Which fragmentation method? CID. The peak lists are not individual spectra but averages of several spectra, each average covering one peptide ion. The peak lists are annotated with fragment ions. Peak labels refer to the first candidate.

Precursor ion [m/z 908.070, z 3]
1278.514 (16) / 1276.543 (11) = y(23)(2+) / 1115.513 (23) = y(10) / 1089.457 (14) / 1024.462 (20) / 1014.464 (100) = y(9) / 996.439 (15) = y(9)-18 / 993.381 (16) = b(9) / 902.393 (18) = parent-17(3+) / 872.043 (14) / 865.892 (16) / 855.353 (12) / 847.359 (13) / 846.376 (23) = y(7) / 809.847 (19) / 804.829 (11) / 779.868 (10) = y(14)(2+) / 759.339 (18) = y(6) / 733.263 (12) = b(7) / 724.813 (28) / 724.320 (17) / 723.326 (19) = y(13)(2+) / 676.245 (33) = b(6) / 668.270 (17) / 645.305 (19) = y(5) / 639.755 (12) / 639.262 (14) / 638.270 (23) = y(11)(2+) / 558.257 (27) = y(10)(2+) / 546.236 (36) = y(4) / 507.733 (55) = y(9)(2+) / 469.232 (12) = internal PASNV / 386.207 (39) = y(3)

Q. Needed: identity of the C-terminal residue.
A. That is arginine (R).

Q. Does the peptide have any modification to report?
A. Yes. Modification list: carbamidomethylation on C3, carbamidomethylation on C4, carbamidomethylation on C15 and carbamidomethylation on C22.

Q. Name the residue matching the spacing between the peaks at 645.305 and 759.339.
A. They sit 114.034 apart, and that matches asparagine (N) (residue mass 114.043).

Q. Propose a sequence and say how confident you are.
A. VAC[Carbamidomethyl]C[Carbamidomethyl]GQGPYNGIGLC[Carbamidomethyl]TPASNVC[Carbamidomethyl]PNR
Match confidence: high